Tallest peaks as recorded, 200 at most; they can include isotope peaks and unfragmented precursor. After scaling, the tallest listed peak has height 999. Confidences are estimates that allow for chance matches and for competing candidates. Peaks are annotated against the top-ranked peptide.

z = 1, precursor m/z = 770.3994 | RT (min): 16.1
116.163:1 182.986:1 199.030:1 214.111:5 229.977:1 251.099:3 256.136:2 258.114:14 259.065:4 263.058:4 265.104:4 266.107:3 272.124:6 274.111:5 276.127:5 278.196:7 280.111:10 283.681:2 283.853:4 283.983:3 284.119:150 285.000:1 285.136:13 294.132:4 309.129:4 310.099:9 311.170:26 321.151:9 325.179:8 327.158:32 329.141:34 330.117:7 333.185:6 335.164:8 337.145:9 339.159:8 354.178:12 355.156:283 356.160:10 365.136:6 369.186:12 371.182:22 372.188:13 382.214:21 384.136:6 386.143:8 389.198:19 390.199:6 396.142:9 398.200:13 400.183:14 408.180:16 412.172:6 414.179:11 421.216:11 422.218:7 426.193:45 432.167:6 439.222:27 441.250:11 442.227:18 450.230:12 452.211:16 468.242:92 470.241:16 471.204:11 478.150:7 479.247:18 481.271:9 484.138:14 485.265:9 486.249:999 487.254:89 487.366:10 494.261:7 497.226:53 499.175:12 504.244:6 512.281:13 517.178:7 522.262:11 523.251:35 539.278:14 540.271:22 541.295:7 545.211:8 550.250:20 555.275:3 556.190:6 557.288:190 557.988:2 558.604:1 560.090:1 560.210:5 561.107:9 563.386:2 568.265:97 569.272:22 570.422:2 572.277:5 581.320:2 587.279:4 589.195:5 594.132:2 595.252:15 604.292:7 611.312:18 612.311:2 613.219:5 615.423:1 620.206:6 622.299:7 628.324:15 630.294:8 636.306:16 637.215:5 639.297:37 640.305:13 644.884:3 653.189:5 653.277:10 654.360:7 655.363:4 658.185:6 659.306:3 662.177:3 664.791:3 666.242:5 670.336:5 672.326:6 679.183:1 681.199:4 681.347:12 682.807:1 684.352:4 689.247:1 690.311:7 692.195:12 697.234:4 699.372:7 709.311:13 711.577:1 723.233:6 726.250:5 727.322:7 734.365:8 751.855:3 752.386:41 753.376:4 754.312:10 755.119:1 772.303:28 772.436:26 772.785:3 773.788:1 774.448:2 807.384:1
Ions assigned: 389.198 [y4] | 486.249 [y5 +P] | 557.288 [y6 +A] | 628.324 [y7 +A] | 699.372 [y8 +A] | 214.111 [b3 +AAA] | 439.222 [b6 +APG] | 568.265 [b7 +E] | 639.297 [b8 +A] | 371.182 [y4-H2O] | 468.242 [y5-H2O] | 539.278 [y6-H2O] | 681.347 [y8-H2O] | 421.216 [b6-H2O] | 550.250 [b7-H2O] | 540.271 [a7] | 611.312 [a8] | 752.386 [prec-H2O] | 753.376 [prec-NH3] | 266.107 [internal PGE-H2O] | 284.119 [internal PGE] | 311.170 [internal AAAP] | 355.156 [internal APGE] | 356.160 [internal APGE isotope] | 390.199 [y4 isotope] | 487.254 [y5 isotope] | 569.272 [b7 isotope] | 612.311 [a8 isotope] | 640.305 [b8 isotope]
Putative peptide: AAAAPGEAL, 95%
PTMs: none | Formula: C33H55N9O12 | Calculated monoisotopic mass: 769.3970 Da | Error: -6.4 ppm | Explained intensity: 68% | Protein match: Iroquois-class homeodomain protein IRX-2 (IRX2, Q9BZI1) | Position in protein: 413-421 | Precursor neutral mass: 769.392 Da

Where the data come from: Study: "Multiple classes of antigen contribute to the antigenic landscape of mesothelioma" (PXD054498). The sample was sourced from Homo sapiens. Conditions of this sample: material: pleural effusion cells; clinical group: epithelioid malignant pleural mesothelioma; extract: HLA class I peptides (W6/32 immunoprecipitation). Take into account that no protease digestion was applied to these peptides. Mass spectrometer used: Bruker Daltonics timsTOF series.